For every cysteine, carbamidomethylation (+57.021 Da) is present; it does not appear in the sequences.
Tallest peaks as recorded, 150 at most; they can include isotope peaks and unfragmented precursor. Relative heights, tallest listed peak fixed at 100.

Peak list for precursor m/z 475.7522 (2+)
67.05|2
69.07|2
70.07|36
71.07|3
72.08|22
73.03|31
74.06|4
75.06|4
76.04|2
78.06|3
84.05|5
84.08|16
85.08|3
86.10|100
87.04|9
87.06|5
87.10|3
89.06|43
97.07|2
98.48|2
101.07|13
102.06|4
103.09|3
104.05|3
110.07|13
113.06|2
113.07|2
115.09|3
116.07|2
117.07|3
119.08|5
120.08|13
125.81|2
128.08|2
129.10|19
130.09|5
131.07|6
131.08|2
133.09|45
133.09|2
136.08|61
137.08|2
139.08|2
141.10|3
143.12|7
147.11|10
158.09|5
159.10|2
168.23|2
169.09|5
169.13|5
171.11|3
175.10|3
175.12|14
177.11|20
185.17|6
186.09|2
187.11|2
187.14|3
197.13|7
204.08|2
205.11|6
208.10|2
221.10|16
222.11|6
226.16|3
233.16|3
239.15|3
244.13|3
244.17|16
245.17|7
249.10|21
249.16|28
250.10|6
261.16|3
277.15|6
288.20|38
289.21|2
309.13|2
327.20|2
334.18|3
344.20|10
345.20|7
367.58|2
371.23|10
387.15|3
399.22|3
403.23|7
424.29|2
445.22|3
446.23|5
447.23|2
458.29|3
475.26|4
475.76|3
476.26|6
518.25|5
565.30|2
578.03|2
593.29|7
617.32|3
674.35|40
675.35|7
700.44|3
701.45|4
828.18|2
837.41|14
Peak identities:
175.12,y1
288.20,y2
403.23,y3
518.25,y4
617.32,y5
674.35,y6
837.41,y7
277.15,b2
334.18,b3
158.09,y1-NH3
249.16,a2
387.15,internal GVDD
72.08,imm(V)
86.10,imm(L/I)
136.08,imm(Y)
87.10,imm(L/I) M+1
137.08,imm(Y) M+1
289.21,y2 M+1
675.35,y6 M+1
Call: LYGVDDIR
Certainty: 99%
Molecular formula: C42H67N11O14
Calculated mass: 949.4869 Da
Mass error: +3.1 ppm
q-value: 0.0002
From protein: GroES-like protein (ANACAC_00867, B0MBE0)
Residues whose order the peaks leave open: none

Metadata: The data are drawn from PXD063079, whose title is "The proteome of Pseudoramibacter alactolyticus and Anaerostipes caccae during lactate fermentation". Organisms in this study: Anaerostipes caccae and Pseudoramibacter alactolyticus. Sample details: material: cells; time: mid-exponential phase. Digestion protease: trypsin. The peptide ions were fragmented by HCD; the mass spectrometer was Q Exactive.